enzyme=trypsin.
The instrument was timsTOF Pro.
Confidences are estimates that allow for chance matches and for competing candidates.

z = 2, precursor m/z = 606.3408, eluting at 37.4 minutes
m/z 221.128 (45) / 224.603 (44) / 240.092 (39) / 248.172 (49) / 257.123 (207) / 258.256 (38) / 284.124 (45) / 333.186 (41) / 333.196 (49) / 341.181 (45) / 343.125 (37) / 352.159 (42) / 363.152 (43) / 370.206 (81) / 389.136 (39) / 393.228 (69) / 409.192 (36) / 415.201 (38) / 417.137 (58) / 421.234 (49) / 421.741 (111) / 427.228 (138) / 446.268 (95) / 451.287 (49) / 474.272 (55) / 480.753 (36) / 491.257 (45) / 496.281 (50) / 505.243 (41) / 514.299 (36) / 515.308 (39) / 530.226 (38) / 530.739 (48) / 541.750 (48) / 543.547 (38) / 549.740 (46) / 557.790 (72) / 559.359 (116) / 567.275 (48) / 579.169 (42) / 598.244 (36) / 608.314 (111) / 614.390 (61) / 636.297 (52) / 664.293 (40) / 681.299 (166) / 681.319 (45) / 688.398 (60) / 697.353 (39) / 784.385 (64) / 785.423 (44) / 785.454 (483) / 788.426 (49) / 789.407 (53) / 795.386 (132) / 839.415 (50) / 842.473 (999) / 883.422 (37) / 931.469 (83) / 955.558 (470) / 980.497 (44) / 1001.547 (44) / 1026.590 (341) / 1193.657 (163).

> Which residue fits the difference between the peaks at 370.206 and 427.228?
The interval measures 57.022 and matches glycine (G), residue mass 57.021.

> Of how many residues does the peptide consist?
12 amino acid residues.

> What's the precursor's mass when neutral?
Applying (m/z − 1.00728) × 2 yields 1210.667 Da.

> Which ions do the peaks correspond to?
333.186 -> y(3) | 446.268 -> y(4) | 559.359 -> y(5) | 688.398 -> y(6) | 785.454 -> y(7) | 393.228 -> y(7) 2+ | 842.473 -> y(8) | 421.741 -> y(8) 2+ | 955.558 -> y(9) | 1026.590 -> y(10) | 257.123 -> b(3) | 370.206 -> b(4) | 427.228 -> b(5) | 636.297 -> b(7)-NH3 | 284.124 -> internal GPE

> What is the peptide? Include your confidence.
1. NAALGPELLTGR	firm

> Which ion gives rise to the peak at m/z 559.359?
m/z 559.359 is y(5): the last 5 residues (LLTGR), charge 1+.

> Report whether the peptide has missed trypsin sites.
No missed cleavages.

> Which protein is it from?
Fumarylacetoacetate (FAA) hydrolase family protein (CCNA_01486, A0A0H3C821), residues 220 to 231.

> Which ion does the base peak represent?
That peak, m/z 842.473, is y(8): the last 8 residues (GPELLTGR), charge 1+.